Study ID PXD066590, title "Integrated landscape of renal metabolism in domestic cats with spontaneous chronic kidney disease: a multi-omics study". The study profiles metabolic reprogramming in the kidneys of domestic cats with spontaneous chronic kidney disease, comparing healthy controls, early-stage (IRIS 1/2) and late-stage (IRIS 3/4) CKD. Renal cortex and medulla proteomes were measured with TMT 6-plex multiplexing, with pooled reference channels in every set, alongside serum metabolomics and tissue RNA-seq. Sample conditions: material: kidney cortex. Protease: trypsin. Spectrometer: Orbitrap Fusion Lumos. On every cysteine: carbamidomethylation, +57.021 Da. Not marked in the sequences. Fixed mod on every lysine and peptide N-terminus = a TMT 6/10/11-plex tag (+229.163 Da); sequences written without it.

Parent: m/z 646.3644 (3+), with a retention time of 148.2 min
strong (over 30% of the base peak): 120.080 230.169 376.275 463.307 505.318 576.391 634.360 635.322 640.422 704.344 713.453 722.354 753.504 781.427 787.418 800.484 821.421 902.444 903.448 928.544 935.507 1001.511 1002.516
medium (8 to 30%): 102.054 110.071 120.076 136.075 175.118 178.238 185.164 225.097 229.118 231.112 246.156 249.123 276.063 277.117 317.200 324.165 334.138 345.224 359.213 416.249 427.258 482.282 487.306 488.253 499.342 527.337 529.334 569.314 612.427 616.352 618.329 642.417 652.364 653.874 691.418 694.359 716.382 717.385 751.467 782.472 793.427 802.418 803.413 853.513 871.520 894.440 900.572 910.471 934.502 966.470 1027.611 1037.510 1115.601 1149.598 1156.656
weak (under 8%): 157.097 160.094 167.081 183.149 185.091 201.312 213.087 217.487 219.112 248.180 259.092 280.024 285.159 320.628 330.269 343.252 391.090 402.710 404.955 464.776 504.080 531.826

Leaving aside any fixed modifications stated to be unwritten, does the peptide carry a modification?
The answer is no.

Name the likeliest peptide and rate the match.
SPLIIFADCDLSK (confidence 0.99)

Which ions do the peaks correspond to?
ion	m/z
imm F	120.080
tag ion	230.169
b1	317.200
int. FAD	334.138
y1	376.275
int. DCD	391.090
y2	463.307
a3	499.342
b3	527.337
y3	576.391
a4	612.427
b4	640.422
y4	691.418
b5	753.504
b6	900.572
y6	966.470
y7	1037.510

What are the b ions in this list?
b1, b3, b4, b5 and b6.

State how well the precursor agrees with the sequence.
Using the theoretical m/z of 646.3655, one obtains an error of -1.6 ppm.